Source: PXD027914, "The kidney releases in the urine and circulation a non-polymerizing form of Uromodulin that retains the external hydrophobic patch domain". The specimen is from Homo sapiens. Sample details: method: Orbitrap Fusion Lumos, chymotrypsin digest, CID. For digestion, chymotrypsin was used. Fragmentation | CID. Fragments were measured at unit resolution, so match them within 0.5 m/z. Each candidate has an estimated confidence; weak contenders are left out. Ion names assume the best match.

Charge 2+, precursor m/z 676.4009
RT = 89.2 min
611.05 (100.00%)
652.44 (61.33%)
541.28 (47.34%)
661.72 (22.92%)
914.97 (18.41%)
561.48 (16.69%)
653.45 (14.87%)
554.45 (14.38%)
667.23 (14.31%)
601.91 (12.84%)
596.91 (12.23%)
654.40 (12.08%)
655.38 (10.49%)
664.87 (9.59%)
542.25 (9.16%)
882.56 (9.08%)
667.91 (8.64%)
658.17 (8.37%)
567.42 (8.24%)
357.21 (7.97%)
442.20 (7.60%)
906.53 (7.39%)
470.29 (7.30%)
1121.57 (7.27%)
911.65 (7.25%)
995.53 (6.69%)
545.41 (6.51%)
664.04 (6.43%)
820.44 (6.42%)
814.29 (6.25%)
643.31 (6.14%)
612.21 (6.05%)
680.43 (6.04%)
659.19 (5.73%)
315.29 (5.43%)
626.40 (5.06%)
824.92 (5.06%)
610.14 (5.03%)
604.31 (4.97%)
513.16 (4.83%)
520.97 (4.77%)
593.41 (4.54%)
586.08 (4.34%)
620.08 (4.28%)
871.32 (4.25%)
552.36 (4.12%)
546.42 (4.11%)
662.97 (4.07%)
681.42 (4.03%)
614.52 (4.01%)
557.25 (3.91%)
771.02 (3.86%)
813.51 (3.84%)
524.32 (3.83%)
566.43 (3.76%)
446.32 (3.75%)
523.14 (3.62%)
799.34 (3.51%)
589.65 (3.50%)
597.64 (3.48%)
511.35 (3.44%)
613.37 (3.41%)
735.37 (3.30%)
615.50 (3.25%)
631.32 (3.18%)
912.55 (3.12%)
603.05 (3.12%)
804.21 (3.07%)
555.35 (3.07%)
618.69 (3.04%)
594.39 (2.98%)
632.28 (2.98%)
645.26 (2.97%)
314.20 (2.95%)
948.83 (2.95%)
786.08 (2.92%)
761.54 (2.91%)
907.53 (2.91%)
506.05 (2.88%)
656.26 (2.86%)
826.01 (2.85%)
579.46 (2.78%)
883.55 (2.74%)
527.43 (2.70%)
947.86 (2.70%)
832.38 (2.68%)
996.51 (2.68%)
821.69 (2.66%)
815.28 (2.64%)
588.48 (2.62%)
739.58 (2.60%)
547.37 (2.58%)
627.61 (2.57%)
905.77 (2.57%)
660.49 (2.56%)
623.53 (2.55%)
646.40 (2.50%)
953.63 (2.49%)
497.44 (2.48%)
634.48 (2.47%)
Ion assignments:
ion	m/z
y4	446.32
y8	882.56
y9 +L	995.53
b3 +LSR	357.21
b4 +L	470.29
b5 +P	567.42
b6 +I	680.43
b8 +PE	906.53
b10 +SQ	1121.57
b10++	561.48
y5-H2O	557.25
a6	652.44
b11++ or y11-H2O++	611.05
parent-H2O++	667.23
y8 isotope	883.55
b8 isotope	907.53
y9 isotope	996.51
Best hit: LSRLPIPESQVI
Conf.: confident, 99%
Calculated monoisotopic mass: 1350.7871 Da
Species: Homo sapiens
Peptide ends: one end was not made by the enzyme